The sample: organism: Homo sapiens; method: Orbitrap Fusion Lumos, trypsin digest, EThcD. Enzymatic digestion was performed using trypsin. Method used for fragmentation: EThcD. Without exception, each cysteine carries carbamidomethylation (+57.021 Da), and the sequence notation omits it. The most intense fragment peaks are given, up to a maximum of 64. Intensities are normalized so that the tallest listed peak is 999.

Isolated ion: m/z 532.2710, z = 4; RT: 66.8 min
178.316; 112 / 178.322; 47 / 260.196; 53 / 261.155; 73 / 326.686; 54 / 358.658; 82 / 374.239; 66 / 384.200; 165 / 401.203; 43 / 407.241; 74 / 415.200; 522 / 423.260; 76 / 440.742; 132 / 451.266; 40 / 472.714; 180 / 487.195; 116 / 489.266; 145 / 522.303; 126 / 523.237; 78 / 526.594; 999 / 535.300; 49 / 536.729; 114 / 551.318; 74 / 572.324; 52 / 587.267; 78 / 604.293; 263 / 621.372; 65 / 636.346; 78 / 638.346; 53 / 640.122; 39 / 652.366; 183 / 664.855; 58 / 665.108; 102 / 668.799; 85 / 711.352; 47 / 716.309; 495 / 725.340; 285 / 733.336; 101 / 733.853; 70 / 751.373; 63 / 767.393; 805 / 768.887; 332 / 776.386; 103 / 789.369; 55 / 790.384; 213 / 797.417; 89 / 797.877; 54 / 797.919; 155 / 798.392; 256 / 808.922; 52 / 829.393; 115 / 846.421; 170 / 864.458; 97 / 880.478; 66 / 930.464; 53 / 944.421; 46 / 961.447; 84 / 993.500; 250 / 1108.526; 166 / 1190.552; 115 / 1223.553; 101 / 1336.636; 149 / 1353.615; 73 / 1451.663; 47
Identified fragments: 572.324 -> c10^2, 808.922 -> c14^2, 930.464 -> c17^2 +DAG
Suggested sequence: HAPNFLLVHPMNIDDAGHK
Probability correct: 0.60
Precursor neutral mass: 2125.055 Da
Apparently also in the isolation window: KDLDDEIDTQYLK (3+, m/z 532.60): 260.196 -> y2, 423.260 -> y3, 551.318 -> y4, 587.267 -> b5, 652.366 -> y5, 716.309 -> b6, 767.393 -> y6, 829.393 -> b7, 880.478 -> y7, 944.421 -> b8